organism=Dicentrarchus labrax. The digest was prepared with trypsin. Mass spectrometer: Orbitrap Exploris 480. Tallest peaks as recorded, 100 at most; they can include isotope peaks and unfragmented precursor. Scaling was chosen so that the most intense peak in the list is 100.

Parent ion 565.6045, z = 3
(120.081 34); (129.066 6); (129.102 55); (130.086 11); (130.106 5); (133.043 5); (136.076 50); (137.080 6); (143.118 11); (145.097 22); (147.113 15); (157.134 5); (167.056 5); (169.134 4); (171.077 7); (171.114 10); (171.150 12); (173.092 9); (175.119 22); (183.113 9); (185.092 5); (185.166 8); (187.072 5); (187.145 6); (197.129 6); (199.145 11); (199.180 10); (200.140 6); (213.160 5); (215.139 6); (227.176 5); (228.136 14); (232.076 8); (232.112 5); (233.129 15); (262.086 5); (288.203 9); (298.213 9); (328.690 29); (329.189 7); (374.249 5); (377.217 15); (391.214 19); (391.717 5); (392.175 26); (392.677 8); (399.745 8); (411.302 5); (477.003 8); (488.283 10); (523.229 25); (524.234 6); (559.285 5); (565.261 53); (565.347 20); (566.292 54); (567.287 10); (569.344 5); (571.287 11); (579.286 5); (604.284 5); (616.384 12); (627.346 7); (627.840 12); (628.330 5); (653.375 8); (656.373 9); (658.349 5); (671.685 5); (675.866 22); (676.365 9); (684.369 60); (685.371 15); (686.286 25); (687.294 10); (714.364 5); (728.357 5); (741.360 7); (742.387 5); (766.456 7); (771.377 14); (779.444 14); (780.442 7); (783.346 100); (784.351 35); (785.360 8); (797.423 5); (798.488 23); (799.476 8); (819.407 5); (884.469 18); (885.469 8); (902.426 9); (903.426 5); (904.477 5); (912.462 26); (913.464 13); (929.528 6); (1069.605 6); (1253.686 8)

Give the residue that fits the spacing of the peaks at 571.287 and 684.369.
With a residue mass of 113.084, leucine or isoleucine (L/I) matches the gap of 113.082.

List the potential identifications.
1. DGLREIPMPYSC(+57.02)TR | 0.99

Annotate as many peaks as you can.
175.119 = y1, 523.229 = y4, 686.286 = y5, 783.346 = y6, 392.175 = y6^2, 571.287 = b5, 684.369 = b6, 391.214 = b7^2, 912.462 = b8, 656.373 = a6, 884.469 = a8, 133.043 = immonium C(cam), 136.076 = immonium Y, 137.080 = immonium Y+i, 391.717 = b7^2+i, 392.677 = y6^2+i, 524.234 = y4+i, 685.371 = b6+i, 687.294 = y5+i, 784.351 = y6+i, 785.360 = y6+2i, 885.469 = a8+i, 913.464 = b8+i

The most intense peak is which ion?
Peak m/z 783.346 -> y6: the last 6 residues (PYSCTR), charge 1+.